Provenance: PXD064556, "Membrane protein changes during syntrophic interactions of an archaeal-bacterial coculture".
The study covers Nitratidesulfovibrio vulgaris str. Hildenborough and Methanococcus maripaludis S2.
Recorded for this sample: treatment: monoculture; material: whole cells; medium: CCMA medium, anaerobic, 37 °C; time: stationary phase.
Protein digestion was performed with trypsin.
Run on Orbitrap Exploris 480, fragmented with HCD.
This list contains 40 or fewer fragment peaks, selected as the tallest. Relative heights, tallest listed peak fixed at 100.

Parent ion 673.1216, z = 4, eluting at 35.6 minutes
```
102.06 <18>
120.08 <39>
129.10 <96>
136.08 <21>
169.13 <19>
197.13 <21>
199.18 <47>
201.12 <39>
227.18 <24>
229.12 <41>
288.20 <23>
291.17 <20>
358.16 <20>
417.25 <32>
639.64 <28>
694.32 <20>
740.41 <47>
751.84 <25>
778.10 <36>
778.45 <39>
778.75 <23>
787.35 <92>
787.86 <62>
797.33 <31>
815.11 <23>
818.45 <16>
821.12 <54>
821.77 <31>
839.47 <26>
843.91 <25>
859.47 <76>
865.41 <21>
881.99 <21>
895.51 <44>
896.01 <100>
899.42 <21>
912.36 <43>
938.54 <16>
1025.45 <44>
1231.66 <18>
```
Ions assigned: y2 = 288.20; y3 = 417.25; y14++ = 881.99; y15++ = 938.54; y18+++ = 740.41; y19+++ = 778.10; y20+++ = 821.12; y21+++ = 859.47; b2 = 229.12; b3 = 358.16; a2 = 201.12; immonium E = 102.06; immonium Y = 136.08
Sequence: LDEINTQIKELYENAKELKEIR [90%]
Elemental formula: C118H197N31O40 | Calculated monoisotopic mass: 2688.4334 Da | Precursor error: +8.9 ppm | Intensity explained: 31% | Bond coverage: 8 of 21 | Taxon: Methanococcus maripaludis | Precursor neutral mass: 2688.457 Da | Order not shown by the fragments: N5-Q7, K9-K19, I21-R22